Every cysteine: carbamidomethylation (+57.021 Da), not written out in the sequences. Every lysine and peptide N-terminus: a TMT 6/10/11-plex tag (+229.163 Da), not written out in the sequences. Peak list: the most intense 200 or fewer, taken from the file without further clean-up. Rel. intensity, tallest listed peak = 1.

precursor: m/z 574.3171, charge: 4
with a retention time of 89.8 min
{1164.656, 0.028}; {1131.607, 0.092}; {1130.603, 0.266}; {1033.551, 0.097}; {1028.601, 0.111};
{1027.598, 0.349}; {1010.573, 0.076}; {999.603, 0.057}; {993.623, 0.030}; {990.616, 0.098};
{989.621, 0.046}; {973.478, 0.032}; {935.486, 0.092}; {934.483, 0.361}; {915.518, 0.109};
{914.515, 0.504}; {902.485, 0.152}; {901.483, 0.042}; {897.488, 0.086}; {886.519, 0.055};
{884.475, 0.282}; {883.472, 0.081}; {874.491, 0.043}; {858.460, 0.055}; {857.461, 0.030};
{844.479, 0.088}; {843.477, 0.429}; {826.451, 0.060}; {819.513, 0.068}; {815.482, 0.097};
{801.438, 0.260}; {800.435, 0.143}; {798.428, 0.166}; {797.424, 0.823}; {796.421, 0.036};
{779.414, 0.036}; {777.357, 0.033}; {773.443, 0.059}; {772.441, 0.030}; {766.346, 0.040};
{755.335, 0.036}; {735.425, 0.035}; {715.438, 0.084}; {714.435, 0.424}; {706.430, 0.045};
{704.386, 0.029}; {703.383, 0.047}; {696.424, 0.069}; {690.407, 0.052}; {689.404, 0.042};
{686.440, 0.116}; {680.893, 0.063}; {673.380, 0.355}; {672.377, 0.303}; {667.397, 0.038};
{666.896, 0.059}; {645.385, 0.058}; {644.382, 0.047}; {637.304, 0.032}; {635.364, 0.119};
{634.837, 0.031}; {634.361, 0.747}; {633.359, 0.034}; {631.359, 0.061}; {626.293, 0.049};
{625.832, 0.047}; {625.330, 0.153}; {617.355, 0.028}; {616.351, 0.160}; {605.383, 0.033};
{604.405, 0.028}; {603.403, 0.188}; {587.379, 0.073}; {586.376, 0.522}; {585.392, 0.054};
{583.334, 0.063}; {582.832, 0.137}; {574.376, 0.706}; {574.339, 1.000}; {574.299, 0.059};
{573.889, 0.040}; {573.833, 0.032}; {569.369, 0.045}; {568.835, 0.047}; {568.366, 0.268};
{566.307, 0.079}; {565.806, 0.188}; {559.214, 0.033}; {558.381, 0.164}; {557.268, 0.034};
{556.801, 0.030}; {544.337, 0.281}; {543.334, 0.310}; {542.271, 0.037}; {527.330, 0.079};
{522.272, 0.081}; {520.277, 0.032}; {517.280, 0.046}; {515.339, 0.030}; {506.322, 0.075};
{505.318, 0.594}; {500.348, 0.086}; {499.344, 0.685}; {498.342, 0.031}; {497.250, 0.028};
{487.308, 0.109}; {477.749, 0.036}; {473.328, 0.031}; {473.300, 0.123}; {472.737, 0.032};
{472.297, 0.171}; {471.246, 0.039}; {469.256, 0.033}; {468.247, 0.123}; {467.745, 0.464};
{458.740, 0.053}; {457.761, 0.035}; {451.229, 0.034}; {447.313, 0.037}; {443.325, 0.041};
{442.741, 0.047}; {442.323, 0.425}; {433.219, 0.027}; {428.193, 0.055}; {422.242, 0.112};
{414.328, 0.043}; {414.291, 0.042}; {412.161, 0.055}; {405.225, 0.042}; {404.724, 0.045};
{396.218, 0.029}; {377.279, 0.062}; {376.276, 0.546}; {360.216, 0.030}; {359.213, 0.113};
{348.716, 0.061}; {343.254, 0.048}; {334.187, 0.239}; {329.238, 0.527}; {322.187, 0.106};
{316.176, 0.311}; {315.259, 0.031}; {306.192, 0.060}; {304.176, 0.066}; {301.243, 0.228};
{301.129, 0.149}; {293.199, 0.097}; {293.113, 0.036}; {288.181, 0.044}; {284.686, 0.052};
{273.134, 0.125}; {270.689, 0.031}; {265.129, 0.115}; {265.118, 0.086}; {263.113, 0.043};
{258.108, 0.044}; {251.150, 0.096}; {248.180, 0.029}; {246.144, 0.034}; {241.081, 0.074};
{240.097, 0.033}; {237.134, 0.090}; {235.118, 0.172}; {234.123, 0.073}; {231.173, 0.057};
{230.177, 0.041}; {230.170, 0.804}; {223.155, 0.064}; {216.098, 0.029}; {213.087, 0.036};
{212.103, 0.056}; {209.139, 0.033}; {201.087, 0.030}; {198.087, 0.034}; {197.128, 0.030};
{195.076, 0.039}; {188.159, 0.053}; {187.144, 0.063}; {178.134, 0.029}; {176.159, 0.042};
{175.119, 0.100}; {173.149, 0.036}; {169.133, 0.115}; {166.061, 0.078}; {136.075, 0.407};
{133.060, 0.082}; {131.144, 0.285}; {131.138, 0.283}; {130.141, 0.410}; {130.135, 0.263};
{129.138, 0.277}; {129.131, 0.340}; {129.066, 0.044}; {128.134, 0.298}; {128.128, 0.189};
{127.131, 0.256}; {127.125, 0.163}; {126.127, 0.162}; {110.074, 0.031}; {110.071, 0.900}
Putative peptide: VLGSQEALHPVHYEEK
Match probability: 0.99
Mass error: -3.5 ppm | Matched intensity: 69% | Backbone bonds with an ion: 15 of 15 | Measured neutral mass: 2293.239 Da | Order taken from the database: none
Ions assigned: imm H = 110.071, reporter ion = 126.127, reporter ion = 127.125, reporter ion = 127.131, reporter ion = 128.128, reporter ion = 128.134, reporter ion = 129.131, reporter ion = 129.138, reporter ion = 130.135, reporter ion = 130.141, reporter ion = 131.138, reporter ion = 131.144, imm Y = 136.075, internal-PV-CO = 169.133, internal-PV = 197.128, internal-SQ-H2O = 198.087, internal-EA = 201.087, internal-VH-CO = 209.139, internal-SQ = 216.098, internal-LH-CO = 223.155, tag ion = 230.170, tag ion 13C = 231.173, internal-HP = 235.118, internal-VH = 237.134, internal-QE-H2O = 240.097, internal-LH = 251.150, internal-QE = 258.108, internal-YE-CO = 265.118, internal-HY-CO = 273.134, internal-YE = 293.113, internal-HY = 301.129, a1 = 301.243, internal-ALH = 322.187, b1 = 329.238, internal-HPV = 334.187, y1 = 376.276, y1 13C = 377.279, a2 = 414.328, b2 = 442.323, b2 13C = 443.325, internal-EALH = 451.229, y5-H2O++ = 458.740, y5++ = 467.745, y5++ 13C = 468.247, internal-HPVH = 471.246, y2-H2O = 487.308, internal-PVHY = 497.250, b3 = 499.344, b3 13C = 500.348, y2 = 505.318, y2 13C = 506.322, y6++ = 517.280, y7-H2O++ = 556.801, a4 = 558.381, internal-HYEE = 559.214, y7++ = 565.806, y7++ 13C = 566.307, b4-H2O = 568.366, b4-H2O 13C = 569.369, b9++ = 582.832, b9++ 13C = 583.334, b4 = 586.376, b4 13C = 587.379, y3-H2O = 616.351, y3-H2O 13C = 617.355, y8-H2O++ = 625.330, y8-H2O++ 13C = 625.832, internal-PVHYE = 626.293, b10++ = 631.359, y3 = 634.361, y3 13C = 635.364, b11-NH3++ = 672.377, b11++ = 680.893, a5 = 686.440, b5-H2O = 696.424, b5 = 714.435, b5 13C = 715.438, internal-PVHYEE = 755.335, y4-H2O = 779.414, y4 = 797.424, y4 13C = 798.428, a6 = 815.482, b6-NH3 = 826.451, b6 = 843.477, b6 13C = 844.479, a7 = 886.519, b7-NH3 = 897.488, b7 = 914.515, b7 13C = 915.518, y5 = 934.483, y5 13C = 935.486, a8 = 999.603, b8-NH3 = 1010.573, b8 = 1027.598, b8 13C = 1028.601, y6 = 1033.551, y7 = 1130.603, y7 13C = 1131.607, b9 = 1164.656

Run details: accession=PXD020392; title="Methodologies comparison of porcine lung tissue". The sample material stems from Sus scrofa domesticus. Recorded for this sample: material: lung tissue; tmt mix: control and hydrogen sulfide inhalation lung samples; fraction: fraction 4. The proteins had been digested by trypsin. The fragmentation method was HCD, and the measurements were made on Orbitrap Fusion Lumos.